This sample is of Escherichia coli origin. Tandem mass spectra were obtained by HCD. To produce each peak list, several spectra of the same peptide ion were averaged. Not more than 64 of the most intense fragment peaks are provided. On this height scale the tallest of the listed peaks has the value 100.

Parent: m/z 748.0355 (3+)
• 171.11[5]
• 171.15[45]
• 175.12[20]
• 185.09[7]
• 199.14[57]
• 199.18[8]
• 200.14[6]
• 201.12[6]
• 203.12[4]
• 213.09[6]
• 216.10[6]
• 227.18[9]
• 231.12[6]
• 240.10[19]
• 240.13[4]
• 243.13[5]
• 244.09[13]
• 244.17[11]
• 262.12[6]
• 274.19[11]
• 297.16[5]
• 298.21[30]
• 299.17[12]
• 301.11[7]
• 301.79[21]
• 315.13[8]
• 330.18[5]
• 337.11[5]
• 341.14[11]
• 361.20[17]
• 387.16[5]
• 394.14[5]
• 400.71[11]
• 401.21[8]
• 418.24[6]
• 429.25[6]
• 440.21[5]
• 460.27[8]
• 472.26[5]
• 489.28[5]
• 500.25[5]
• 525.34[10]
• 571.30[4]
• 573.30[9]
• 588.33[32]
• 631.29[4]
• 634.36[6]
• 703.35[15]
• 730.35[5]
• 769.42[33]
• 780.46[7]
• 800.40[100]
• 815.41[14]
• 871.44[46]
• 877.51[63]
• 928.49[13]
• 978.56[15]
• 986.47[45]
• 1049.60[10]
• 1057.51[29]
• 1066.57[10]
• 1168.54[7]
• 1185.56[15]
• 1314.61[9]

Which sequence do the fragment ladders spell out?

With m/z 748.0355 and charge 3+, the precursor has a neutral mass of 2241.085 Da.

Series: y; read from: C-terminus; start: water plus a proton (19.018):
y1 175.12: +156.10 = R
y2 361.20: +186.08 = W
y3 460.27: +99.07 = V
y4 588.33: +128.06 = Q
y5 703.35: +115.02 = D
y6 800.40: +97.05 = P
y7 871.44: +71.04 = A
y8 986.47: +115.03 = D
y(n) 1314.61: +328.14 = a gap, not read here
Last y -> MH+ (whole peptide): 927.48 = a gap, not read here

b series, N-terminal end first, starting from the mass of a proton (1.007):
b2 199.14: +198.13 = maybe V + V
b3 298.21: +99.07 = V
b4 429.25: +131.04 = M
b(n) 815.41: +386.16 = a gap, not read here
b(n) 928.49: +113.08 = L/I

So far the sequence reads <gap 198.13>VM<gap 386.16>L<gap 328.14>DAPDQVWR, with masses in place of the unread parts. Leu and Ile weigh the same, so both are written L.

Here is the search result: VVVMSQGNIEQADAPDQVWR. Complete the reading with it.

Gap 198.13 -> VV (198.137)
Gap 386.16 -> SQGN (386.155)
Gap 328.14 -> EQA (328.138)
Whole peptide: calculated 2241.085 Da, measured 2241.085.

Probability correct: 99%
Peak identities:
- y6, 800.40
- b2, 199.14
- y7, 871.44
- a2, 171.15
- y8, 986.47
- y4, 588.33
- b3, 298.21
- y1, 175.12
- y2, 361.20
- y5, 703.35
- b8, 815.41
- DQ internal, 244.09
- b9, 928.49
- PDQ internal, 341.14
- y6++, 400.71
- y11, 1314.61
- y3, 460.27
- y6++ isotope, 401.21
- QAD internal, 315.13
- PD-CO internal, 185.09
- VM internal, 231.12
- SQ internal, 216.10
- b4, 429.25
- PD internal, 213.09
- IE internal, 243.13
- VVM internal, 330.18
- SQGN internal, 387.16
- PDQV internal, 440.21
- VM-CO internal, 203.12
- y4-NH3, 571.30